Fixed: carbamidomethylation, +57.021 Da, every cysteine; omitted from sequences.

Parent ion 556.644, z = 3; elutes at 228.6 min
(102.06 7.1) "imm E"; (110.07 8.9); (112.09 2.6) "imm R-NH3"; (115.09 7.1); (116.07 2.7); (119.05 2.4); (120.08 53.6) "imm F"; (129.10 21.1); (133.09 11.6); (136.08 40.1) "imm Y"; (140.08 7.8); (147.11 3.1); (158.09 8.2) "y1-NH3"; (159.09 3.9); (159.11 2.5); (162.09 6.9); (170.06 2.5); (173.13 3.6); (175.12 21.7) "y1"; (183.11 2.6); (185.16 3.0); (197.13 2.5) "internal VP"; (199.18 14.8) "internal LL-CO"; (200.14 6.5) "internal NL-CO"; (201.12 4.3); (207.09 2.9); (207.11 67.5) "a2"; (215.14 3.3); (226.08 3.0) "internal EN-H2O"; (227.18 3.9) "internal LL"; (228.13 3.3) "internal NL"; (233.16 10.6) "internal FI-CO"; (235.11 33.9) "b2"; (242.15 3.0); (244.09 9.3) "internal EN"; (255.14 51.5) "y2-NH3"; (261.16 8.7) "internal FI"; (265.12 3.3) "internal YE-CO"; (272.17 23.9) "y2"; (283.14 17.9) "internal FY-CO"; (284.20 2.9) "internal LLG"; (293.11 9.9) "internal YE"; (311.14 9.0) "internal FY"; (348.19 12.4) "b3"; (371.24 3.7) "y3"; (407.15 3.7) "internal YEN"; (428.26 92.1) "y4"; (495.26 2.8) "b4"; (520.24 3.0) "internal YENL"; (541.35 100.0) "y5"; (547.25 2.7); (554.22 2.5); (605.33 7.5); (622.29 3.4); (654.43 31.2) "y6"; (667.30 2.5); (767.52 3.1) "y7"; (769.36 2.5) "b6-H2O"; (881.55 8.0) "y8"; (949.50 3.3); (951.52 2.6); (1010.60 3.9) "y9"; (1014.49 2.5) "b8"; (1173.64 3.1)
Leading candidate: SFIFYENLLLGVPR - near certain
Theoretical neutral mass: 1666.9083 Da; Bond coverage: 12 of 13; Source protein: Polycystin-2 (PKD2, Q13563); Measured neutral mass: 1666.910 Da; Order not fixed by the main ion series: S1-F2

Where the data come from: The origin of the sample is Homo sapiens. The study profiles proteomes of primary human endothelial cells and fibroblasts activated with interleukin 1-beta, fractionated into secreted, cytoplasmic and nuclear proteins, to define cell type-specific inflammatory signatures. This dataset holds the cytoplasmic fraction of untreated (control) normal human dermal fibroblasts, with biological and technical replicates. Sample conditions: material: primary fibroblasts; treatment: untreated control; extract: cytoplasmic fraction; method: LC-MS/MS data-dependent, Q Exactive, label-free. Peptides were produced with trypsin as the protease. Precursor fragmentation: HCD.